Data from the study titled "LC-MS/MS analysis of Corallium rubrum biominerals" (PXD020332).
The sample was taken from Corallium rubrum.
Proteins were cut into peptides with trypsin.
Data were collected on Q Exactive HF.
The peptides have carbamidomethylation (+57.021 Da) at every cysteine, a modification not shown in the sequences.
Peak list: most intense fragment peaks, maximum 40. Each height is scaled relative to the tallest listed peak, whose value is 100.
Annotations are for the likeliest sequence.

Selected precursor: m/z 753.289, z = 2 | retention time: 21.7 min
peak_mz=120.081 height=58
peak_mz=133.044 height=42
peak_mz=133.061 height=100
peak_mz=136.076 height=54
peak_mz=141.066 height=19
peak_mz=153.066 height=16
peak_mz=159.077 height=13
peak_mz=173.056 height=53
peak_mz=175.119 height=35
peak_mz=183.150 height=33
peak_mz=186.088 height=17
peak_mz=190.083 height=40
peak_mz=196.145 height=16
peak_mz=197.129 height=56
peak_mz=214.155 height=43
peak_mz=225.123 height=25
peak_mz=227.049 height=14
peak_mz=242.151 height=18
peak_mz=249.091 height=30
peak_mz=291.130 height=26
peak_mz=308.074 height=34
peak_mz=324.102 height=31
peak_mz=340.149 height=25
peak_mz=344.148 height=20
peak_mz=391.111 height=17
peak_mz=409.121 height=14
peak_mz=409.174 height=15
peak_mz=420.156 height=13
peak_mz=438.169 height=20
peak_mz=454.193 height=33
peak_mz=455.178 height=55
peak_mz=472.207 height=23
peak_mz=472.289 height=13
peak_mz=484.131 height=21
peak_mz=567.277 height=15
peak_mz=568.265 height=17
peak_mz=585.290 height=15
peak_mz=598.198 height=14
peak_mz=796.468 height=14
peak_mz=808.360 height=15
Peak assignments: 133.061 -> y1 +N | 190.083 -> y2 +G | 291.130 -> y3 +T | 438.169 -> y4 +M[Oxidation] | 598.198 -> y5 +C | 242.151 -> b2 +QL | 472.207 -> b4 +DD | 585.290 -> b5 +L | 173.056 -> y2-NH3 | 420.156 -> y4-H2O | 225.123 -> b2-NH3 | 340.149 -> b3-NH3 | 454.193 -> b4-H2O | 455.178 -> b4-NH3 | 567.277 -> b5-H2O | 568.265 -> b5-NH3 | 214.155 -> a2 | 141.066 -> internal TG-H2O | 159.077 -> internal TG | 249.091 -> internal M[Oxidation]T | 308.074 -> internal CM[Oxidation] | 324.102 -> internal CY | 344.148 -> internal LDD | 391.111 -> internal CM[Oxidation]T-H2O | 409.121 -> internal CM[Oxidation]T | 484.131 -> internal CYC | 133.044 -> C(cam) immonium | 136.076 -> Y immonium
Match: QLDDLCYCM[Oxidation]TGN (prob. 0.99)
Modified residues: oxidation on M9 | Formula: C59H92N16O24S3 | Calculated mass: 1504.5633 Da | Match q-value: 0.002 | Protein match: Scleritin (I1VRM5) | Observed mass: 1504.563 Da | Stretches of unproven order: Q1-L2, C6-Y7